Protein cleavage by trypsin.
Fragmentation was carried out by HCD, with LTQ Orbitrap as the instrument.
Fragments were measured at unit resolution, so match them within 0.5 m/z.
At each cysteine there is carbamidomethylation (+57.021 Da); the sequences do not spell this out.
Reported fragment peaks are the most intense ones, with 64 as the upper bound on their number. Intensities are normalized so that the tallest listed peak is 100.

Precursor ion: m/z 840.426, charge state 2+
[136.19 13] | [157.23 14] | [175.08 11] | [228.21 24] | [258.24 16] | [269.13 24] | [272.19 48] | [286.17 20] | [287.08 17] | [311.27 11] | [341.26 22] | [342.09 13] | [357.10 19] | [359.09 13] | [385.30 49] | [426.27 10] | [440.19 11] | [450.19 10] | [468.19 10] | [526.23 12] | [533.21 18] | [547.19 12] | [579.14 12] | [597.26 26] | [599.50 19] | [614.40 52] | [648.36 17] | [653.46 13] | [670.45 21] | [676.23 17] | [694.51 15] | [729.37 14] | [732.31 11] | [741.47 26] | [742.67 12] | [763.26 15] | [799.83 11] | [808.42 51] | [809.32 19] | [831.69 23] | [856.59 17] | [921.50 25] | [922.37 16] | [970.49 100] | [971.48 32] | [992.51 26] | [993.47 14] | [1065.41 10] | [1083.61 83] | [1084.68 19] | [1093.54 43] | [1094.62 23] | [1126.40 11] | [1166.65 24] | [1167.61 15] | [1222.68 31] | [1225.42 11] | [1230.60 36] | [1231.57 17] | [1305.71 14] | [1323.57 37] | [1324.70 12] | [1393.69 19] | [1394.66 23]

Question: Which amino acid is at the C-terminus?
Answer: That is arginine (R).

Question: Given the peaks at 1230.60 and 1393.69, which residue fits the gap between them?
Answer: Gap of 163.09 observed, consistent with residue mass 163.06 for tyrosine (Y).

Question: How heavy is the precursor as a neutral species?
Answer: 1678.837 Da [(m/z − 1.00728) × 2].

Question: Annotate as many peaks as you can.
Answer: 136.19 [immonium Y], 175.08 [y1], 269.13 [b4-H2O], 272.19 [y2], 385.30 [y3], 450.19 [b5], 579.14 [b6-H2O], 597.26 [b6], 599.50 [y5], 653.46 [y6-NH3], 670.45 [y6], 741.47 [y7], 831.69 [precursor-H2O++], 856.59 [y8], 970.49 [y9], 971.48 [y9 iso1], 992.51 [b10-H2O], 993.47 [b10-H2O iso1], 1083.61 [y10], 1084.68 [y10 iso1], 1230.60 [y11], 1231.57 [y11 iso1], 1393.69 [y12]

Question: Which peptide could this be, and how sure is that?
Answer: AGSAYM(ox)INDAATILPR
Match probability: 99%

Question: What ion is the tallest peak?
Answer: Ion: y9. m/z: 970.49. Corresponds to the last 9 residues (NDAATILPR), charge 1+.